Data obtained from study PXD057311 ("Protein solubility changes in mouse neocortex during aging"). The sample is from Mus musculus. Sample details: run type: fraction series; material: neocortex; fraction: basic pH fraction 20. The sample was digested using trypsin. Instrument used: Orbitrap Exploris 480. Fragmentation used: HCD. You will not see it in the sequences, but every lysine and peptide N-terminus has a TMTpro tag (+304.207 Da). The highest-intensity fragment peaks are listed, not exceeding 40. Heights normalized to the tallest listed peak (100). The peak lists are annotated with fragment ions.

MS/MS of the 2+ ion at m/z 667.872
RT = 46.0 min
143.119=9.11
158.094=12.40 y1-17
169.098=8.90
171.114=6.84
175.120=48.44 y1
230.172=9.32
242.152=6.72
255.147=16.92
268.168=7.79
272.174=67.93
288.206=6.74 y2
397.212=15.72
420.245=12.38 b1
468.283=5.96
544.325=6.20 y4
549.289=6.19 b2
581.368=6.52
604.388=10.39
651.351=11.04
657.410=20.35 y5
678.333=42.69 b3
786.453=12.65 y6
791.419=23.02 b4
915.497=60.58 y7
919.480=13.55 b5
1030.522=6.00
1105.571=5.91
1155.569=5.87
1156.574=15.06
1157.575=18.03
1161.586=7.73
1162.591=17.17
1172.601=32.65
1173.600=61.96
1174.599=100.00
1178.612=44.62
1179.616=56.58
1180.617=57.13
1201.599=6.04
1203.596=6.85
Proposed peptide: DEEIQQLR
P(correct): 99%
Modifications: only the fixed ones | Explained intensity: 30% | Bonds covered: 7 of 7 | Source protein: Unconventional myosin-XVIIIa (Myo18a, Q9JMH9) | Position in protein: 1256-1263 | Organism: Mus musculus